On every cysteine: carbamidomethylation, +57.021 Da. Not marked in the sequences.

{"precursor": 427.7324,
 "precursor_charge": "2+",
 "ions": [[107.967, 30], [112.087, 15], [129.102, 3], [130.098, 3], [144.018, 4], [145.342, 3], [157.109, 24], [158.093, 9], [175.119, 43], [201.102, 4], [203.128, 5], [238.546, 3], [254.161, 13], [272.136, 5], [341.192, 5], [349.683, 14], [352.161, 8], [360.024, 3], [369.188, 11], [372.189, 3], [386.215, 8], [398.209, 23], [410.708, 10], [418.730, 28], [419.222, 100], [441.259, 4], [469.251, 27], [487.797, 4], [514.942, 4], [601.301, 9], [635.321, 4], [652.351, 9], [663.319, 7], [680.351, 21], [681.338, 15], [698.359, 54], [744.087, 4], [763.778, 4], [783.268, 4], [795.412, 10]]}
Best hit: RPSQPNR
Assignment confidence: secure, 98%
Other contenders: none in contention
Modifications: none | Theoretical neutral mass: 853.4518 Da | Precursor error: -1.9 ppm | Backbone bonds with an ion: 5 of 6 | From protein: Sulfate transporter family protein (C7S16_2305, A0AAW9CZU6) | Taxon: Burkholderia thailandensis | Observed mass: 853.450 Da | Stretches of unproven order: P5-N6
Fragment assignments: precursor-NH3++ at 419.22 | y6+ at 698.36 | y1+ at 175.12 | precursor-H2O++ at 418.73 | b4+ at 469.25 | y1-H2O+ at 157.11 | b6+ at 680.35 | y6-NH3+ at 681.34 | Imm-R-NH3 at 112.09 | y6++ at 349.68 | b2+ at 254.16 | y3-NH3+ at 369.19 | y5+ at 601.30 | a6+ at 652.35 | y1-NH3+ at 158.09 | y3+ at 386.22 | b6-NH3+ at 663.32 | y2-NH3+ at 272.14 | b3+ at 341.19 | a4+ at 441.26

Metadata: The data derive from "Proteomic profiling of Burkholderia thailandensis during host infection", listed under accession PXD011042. Species listed for the study: Homo sapiens and Burkholderia thailandensis. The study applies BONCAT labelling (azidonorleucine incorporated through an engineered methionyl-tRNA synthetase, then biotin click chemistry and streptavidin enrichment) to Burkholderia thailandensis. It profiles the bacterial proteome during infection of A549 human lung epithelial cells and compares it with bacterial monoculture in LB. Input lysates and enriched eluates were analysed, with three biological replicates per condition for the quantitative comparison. Recorded for this sample: extract: total lysate (input); fraction: gel band 9. The proteins were cleaved with trypsin. Tandem mass spectra were obtained on Q Exactive.